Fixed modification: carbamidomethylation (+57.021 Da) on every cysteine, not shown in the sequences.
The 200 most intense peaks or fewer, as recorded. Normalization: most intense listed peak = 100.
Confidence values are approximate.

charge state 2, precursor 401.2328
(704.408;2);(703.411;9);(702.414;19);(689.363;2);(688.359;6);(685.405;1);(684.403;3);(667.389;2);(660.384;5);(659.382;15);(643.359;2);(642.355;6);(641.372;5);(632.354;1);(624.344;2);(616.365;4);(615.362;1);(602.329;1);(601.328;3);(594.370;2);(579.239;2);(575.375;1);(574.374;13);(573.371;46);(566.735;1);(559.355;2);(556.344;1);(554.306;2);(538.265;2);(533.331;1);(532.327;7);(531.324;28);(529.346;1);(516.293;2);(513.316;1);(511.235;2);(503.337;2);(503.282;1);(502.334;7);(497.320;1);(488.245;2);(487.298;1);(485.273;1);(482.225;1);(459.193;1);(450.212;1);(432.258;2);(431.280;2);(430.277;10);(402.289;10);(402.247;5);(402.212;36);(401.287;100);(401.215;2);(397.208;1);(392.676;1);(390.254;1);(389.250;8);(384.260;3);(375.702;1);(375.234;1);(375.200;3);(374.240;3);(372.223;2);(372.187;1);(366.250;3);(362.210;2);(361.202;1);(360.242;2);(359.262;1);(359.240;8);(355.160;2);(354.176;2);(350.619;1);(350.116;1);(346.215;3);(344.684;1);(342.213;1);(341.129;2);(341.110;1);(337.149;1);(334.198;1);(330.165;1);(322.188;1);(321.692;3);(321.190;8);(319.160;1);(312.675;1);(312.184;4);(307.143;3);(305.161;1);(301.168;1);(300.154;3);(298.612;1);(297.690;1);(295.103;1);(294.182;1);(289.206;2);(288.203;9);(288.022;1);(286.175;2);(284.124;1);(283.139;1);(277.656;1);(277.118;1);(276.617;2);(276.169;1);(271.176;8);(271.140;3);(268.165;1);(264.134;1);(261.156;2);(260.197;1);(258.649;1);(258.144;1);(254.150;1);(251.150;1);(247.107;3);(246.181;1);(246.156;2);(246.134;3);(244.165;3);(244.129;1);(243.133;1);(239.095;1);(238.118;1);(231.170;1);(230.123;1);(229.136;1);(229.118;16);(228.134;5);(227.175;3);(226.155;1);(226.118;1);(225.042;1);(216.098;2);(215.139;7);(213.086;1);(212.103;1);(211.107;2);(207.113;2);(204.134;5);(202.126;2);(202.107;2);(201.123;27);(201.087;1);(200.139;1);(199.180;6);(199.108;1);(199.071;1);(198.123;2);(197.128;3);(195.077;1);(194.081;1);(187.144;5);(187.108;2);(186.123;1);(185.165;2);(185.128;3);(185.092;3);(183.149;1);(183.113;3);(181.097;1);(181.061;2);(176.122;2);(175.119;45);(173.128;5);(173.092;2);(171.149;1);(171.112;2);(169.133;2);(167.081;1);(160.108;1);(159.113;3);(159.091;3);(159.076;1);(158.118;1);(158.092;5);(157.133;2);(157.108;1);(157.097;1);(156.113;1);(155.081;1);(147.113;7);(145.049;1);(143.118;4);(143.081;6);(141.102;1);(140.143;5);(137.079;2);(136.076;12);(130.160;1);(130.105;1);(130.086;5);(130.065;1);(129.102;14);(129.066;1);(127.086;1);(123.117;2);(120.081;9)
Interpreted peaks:
175.119 y(1)
288.203 y(2)
359.240 y(3)
430.277 y(4)
531.324 y(5)
659.382 y(6)
143.081 b(1)
271.140 b(2)
372.187 b(3)
157.108 y(1)-H2O
158.092 y(1)-NH3
271.176 y(2)-NH3
342.213 y(3)-NH3
513.316 y(5)-H2O
641.372 y(6)-H2O
642.355 y(6)-NH3
321.190 y(6)-H2O++
354.176 b(3)-H2O
355.160 b(3)-NH3
226.118 int(TAA-H2O)
244.129 int(TAA)
176.122 y(1) iso1
289.206 y(2) iso1
321.692 y(6)-H2O++ iso1
360.242 y(3) iso1
431.280 y(4) iso1
532.327 y(5) iso1
533.331 y(5) iso2
643.359 y(6)-NH3 iso1
660.384 y(6) iso1
Top hit: (carb)-VQTAALR [90%]
PTMs: carbamylation on the N-terminus
Elemental formula: C33H60N12O11
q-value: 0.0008
Neutral mass: 800.451 Da
Order taken from the database: none

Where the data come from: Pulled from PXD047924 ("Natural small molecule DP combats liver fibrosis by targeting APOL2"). The sample was taken from Homo sapiens. Sample conditions: strain: LX-2; material: hepatic stellate cells (live-cell labeling); comparison: 20 µM DP-PT probe versus 20 µM DP-PT probe plus 100 µM DP. Proteins were proteolysed with trypsin. Fragment spectra were generated by HCD and measured on Q Exactive.